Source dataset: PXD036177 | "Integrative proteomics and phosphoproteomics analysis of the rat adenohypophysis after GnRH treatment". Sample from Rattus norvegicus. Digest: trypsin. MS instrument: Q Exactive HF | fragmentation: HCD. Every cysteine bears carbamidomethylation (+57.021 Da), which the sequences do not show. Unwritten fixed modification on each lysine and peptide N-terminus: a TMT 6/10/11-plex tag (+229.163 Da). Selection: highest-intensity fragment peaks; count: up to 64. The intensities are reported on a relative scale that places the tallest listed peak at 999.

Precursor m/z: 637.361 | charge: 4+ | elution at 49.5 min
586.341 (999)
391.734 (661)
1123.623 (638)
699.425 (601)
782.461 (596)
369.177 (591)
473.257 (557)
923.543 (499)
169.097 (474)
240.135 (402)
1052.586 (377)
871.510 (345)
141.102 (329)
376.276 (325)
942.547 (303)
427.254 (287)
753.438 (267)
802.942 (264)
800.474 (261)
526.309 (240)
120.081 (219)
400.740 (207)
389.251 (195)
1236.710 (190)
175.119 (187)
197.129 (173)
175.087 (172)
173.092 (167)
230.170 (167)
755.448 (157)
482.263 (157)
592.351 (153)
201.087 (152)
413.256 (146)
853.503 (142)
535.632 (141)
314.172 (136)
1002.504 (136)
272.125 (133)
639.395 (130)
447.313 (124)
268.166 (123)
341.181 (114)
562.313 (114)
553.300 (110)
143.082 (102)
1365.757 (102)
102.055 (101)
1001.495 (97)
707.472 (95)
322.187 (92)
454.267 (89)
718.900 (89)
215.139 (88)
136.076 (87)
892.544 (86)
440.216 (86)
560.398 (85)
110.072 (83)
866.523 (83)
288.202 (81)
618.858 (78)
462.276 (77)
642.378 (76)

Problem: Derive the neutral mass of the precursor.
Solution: Mass (neutral) 2545.415 Da, computed as (m/z − 1.00728) × 4.

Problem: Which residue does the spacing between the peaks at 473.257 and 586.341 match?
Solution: The residue matching the gap of 113.084 is leucine or isoleucine (L/I), residue mass 113.084.

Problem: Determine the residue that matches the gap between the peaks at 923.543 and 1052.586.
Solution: Between the peaks lies a gap of 129.043, matching glutamate (E), for which the residue mass is 129.043.

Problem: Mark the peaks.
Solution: 102.06 (imm. E) | 110.07 (imm. H) | 141.10 (int AP-CO) | 143.08 (int AA) | 169.10 (int AP) | 173.09 (int TA) | 175.12 (y1+) | 197.13 (int LT-H2O) | 201.09 (int AE) | 215.14 (int LT) | 230.17 (cleaved tag) | 240.14 (int AAP) | 272.13 (int AAE) | 288.20 (y2+) | 314.17 (int AEI) | 341.18 (int TAAP) | 369.18 (int PAAE) | 389.25 (y3+) | 462.28 (y8++) | 473.26 (b2+) | 482.26 (int PAAEI) | 526.31 (y4+) | 535.63 (y15+++) | 553.30 (int PAAEIA) | 562.31 (y10++) | 586.34 (b3+) | 618.86 (y11++) | 639.40 (y5+) | 699.43 (b4+) | 718.90 (y13++) | 753.44 (y6+) | 782.46 (b5-H2O+) | 800.47 (b5+) | 802.94 (y15++) | 853.50 (b6-H2O+) | 866.52 (y7+) | 871.51 (b6+) | 923.54 (y8+) | 942.55 (b7+) | 1052.59 (y9+) | 1123.62 (y10+) | 1236.71 (y11+) | 1365.76 (y12+)

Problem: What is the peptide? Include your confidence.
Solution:
* QDLLTAAPAAEIAEGLNLHTIR (firm)